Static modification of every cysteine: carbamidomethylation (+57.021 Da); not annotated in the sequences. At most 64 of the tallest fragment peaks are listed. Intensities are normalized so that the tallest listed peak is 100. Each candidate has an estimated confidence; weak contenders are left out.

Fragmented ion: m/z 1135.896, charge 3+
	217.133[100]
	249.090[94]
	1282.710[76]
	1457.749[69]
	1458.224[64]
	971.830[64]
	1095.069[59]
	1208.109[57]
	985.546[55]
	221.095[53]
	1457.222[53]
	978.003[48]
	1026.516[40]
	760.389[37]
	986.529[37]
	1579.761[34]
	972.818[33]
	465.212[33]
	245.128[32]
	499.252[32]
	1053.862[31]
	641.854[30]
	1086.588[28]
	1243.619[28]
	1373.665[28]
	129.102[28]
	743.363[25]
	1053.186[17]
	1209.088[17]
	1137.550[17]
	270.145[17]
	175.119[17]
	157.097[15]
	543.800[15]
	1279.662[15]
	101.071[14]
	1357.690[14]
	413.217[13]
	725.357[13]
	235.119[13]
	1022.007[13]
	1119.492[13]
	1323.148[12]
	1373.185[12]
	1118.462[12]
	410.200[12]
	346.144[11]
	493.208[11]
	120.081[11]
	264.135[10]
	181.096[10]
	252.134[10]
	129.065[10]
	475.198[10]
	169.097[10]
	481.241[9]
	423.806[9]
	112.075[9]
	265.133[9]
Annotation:
ion	m/z
y1	175.12
y7	760.39
y9	985.55
y10	1086.59
y10++	543.80
y12	1282.71
y12++	641.85
y19++	978.00
y21++	1095.07
y23++	1208.11
y24++	1243.62
y27++	1373.19
y29++	1457.22
b2	249.09
b3	346.14
b4	493.21
y7-NH3	743.36
b4-H2O	475.20
a2	221.10
a4	465.21
PA internal	169.10
PF-CO internal	217.13
PH internal	235.12
PF internal	245.13
PAT-H2O internal	252.13
PAT internal	270.15
PFPA internal	413.22
PATSAA internal	499.25
Imm-Q	101.07
Imm-F	120.08
Suggested sequence: M(+15.99)TPFPATSAAPEPHPSTSTAQPVTPKPTSQATR - 90%
Mods: oxidation on M1; Molecular formula: C147H233N41O50S; Bonds covered: 13 of 32; Source protein: Mediator of DNA damage checkpoint protein 1 (MDC1, Q14676); Location: 1115-1147; Species: Homo sapiens; Order not shown by the fragments: M1-T2, P5-A6, T7-A9, P11-E12, P13-H14, P15-Q21, P22-V23, P25-K26, P27-T32

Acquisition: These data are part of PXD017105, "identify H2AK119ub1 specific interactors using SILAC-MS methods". The origin of the sample is Homo sapiens. Sample details: strain: HEK293T; material: nuclear extract pull-down; extract: mononucleosome pull-down, in-gel digest; bait: H2AK119ub1 mononucleosome and unmodified H2A mononucleosome mixed. Protease used: trypsin. The instrument in this experiment was Q Exactive; ions were fragmented by HCD.